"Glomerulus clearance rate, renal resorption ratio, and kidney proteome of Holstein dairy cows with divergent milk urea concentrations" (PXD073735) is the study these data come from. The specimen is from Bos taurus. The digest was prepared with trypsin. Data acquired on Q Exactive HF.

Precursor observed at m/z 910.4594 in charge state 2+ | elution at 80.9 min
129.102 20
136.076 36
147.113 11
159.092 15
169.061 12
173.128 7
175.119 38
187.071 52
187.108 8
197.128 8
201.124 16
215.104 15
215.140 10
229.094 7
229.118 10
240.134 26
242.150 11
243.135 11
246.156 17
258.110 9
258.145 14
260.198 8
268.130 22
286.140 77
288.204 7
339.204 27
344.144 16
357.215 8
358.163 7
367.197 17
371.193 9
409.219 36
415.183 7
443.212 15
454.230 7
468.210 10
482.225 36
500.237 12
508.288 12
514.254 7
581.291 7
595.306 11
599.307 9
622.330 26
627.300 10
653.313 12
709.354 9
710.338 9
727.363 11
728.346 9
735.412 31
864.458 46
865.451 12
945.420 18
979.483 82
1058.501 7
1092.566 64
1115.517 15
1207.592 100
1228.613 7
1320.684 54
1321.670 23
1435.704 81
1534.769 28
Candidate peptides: {"EGVVDLDLDELNVYAR": "very high, 99%"}
Mods: none | Elemental formula: C79H126N20O29 | Calculated monoisotopic mass: 1818.9000 Da | Backbone bonds with an ion: 14 of 15 | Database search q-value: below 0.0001 | Protein: Nucleotidyltransferase MB21D2 (MB21D2, E1B9A3) | Residues: 95-110 | Protein's organism: Bos taurus | Observed mass: 1818.904 Da
Identified fragments:
Y immonium	136.08
b2-H2O	169.06
y1	175.12
b2	187.07
VD-CO internal	187.11
DL-CO internal	201.12
VD internal	215.10
EL-CO internal	215.14
DL internal	229.12
EL internal	243.14
y2	246.16
a3	258.15
b3-H2O	268.13
b3	286.14
DLD internal	344.14
LDE internal	358.16
b4-H2O	367.20
GVVD internal	371.19
y3	409.22
VDLD internal	443.21
b5-H2O	482.23
b5	500.24
y4	508.29
b6-H2O	595.31
y5	622.33
y12-H2O(2+)	709.35
b7-H2O	710.34
b7	728.35
y6	735.41
y7	864.46
y8	979.48
y9	1092.57
y10	1207.59
y11	1320.68
y12	1435.70
y13	1534.77